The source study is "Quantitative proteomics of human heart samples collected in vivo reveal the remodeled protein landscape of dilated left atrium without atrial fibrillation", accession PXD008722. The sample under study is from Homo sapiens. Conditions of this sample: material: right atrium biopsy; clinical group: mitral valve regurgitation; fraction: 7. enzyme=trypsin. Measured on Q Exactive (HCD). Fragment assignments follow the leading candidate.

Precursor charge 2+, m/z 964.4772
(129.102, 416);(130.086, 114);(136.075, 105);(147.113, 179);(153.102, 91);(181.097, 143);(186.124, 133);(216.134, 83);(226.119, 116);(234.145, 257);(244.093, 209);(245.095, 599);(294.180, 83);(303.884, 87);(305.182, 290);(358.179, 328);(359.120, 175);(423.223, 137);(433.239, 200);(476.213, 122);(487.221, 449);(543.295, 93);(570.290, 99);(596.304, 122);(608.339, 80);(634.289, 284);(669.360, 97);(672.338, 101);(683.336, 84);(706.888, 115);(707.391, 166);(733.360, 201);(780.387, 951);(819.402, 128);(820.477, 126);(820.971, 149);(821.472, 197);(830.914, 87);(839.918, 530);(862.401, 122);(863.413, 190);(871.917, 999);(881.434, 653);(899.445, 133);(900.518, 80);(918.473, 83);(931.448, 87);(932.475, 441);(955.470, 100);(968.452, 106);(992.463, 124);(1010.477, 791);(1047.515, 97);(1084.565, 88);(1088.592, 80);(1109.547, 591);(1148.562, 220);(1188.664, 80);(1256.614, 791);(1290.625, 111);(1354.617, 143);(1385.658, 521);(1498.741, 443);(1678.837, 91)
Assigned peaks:
- 147.113: y1 +K
- 234.145: y2 +S
- 305.182: y3 +A
- 433.239: y4 +Q
- 596.304: y5 +Y
- 683.336: y6 +S
- 780.387: y7 +P
- 881.434: y8 +T
- 1010.477: y9 +E
- 1109.547: y10 +V
- 1256.614: y11 +F
- 1385.658: y12 +E
- 1498.741: y13 +L
- 871.917: y15++ +PM[+15.9949]
- 186.124: b2 +GK
- 543.295: b5 +PM[+15.9949]L
- 672.338: b6 +E
- 819.402: b7 +F
- 918.473: b8 +V
- 1047.515: b9 +E
- 1148.562: b10 +T
- 129.102: y1-H2O
- 130.086: y1-NH3
- 216.134: y2-H2O
- 992.463: y9-H2O
- 1678.837: y15-CH4SO
- 839.918: y15-CH4SO++
- 608.339: b6-CH4SO
- 1084.565: b10-CH4SO
- 932.475: prec-CH4SO++
- 955.470: prec-H2O++
- 245.095: int. PM[+15.9949]
- 358.179: int. PM[+15.9949]L
- 476.213: int. PSYQ
- 487.221: int. PM[+15.9949]LE
- 634.289: int. PM[+15.9949]LEF
- 733.360: int. PM[+15.9949]LEFV
- 136.075: immonium Y
Suggested sequence: GKPM[+15.9949]LEFVETPSYQASK - 0.99
Molecular formula: C86H134N20O28S
Theoretical neutral mass: 1926.9397 Da
Precursor error: +0.1 ppm
Matched intensity: 79%
Bond coverage: 14 of 16
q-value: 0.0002